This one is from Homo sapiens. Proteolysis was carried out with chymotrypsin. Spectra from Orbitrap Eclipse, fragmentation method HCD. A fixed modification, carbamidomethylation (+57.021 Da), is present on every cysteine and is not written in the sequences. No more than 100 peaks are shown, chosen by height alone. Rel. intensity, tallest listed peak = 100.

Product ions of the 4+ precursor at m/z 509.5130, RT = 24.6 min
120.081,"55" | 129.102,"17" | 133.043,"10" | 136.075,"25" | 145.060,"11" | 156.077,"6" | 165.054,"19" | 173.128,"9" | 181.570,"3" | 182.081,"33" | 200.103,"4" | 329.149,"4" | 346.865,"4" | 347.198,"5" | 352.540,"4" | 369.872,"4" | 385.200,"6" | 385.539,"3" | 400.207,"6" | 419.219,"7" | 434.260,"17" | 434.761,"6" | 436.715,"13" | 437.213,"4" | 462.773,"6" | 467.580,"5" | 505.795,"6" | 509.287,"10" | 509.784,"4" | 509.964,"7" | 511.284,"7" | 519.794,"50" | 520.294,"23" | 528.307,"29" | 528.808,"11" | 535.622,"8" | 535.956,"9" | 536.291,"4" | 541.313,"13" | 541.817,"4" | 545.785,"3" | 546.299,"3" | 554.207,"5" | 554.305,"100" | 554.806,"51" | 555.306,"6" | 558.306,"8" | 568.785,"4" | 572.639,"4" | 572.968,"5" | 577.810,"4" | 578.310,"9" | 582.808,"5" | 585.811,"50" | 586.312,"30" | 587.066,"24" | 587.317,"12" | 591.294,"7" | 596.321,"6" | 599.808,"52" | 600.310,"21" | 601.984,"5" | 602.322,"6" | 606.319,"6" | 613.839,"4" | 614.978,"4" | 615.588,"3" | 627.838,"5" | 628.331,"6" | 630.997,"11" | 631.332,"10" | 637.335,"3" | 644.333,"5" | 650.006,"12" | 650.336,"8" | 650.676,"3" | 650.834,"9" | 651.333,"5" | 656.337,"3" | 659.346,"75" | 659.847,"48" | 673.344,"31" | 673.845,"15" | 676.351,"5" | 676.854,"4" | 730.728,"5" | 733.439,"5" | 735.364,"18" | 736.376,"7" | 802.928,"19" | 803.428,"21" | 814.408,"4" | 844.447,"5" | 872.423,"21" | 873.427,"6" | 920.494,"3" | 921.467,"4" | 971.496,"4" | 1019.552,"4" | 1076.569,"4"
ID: SGSAQPRPPSVVHESRSAVS
Estimated confidence: 0.90
Modifications: none; Monoisotopic mass: 2034.0243 Da; Matched intensity: 18%; Bonds covered: 10 of 19; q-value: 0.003; Precursor neutral mass: 2034.023 Da; Specificity: one end was not made by the enzyme; Order taken from the database: P6-R7, P8-V11, S15-S20
Annotation:
mz,ion
872.423,y8
803.428,y15++ isotope
802.928,y15++
735.364,y7
436.715,y8++
650.006,y19+++
630.997,y18+++
145.060,b2
631.332,y18+++ isotope
578.310,y16+++
535.956,y15+++ isotope
650.834,b13++
535.622,y15+++
650.336,y19+++ isotope
873.427,y8 isotope
602.322,y17+++ isotope
606.319,y6
651.333,b13++ isotope
676.351,y13++
601.984,y17+++
676.854,y13++ isotope
437.213,y8++ isotope
971.496,y9
536.291,y15+++ 2nd isotope
650.676,y19+++ 2nd isotope